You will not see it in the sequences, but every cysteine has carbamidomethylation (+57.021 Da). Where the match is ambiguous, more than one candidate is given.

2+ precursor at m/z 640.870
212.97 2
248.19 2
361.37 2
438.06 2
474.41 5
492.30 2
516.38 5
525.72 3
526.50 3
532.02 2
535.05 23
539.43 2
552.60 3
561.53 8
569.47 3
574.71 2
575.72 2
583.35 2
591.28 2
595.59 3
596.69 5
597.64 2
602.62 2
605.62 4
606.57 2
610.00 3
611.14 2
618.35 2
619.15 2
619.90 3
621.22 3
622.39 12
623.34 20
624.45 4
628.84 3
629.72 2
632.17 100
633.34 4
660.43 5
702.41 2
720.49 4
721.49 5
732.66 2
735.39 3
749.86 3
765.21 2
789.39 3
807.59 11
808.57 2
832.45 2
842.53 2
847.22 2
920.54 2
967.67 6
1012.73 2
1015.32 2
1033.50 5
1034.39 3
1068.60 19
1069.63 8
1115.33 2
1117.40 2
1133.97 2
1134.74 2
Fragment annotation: 248.19 is y_2, 361.37 is y_3, 535.05 is y_9 2+, 561.53 is y_5, 632.17 is p-H2O 2+, 660.43 is y_6, 720.49 is b_6, 807.59 is y_7 or b_7, 920.54 is b_8, 967.67 is y_8, 1068.60 is y_9, 1069.63 is y_9 isotope, 1134.74 is b_10
Proposed peptide: VLTCFVSLITK, firm, 99%
Modifications: only the fixed ones
Elemental formula: C59H101N13O16S
Calculated mass: 1279.7210 Da
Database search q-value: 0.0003
Precursor neutral mass: 1279.725 Da

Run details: Sample source (organism): Trypanosoma brucei. Digestion of the proteins employed trypsin. Acquired on LTQ Orbitrap with CID. Fragments were measured at unit resolution, so match them within 0.5 m/z.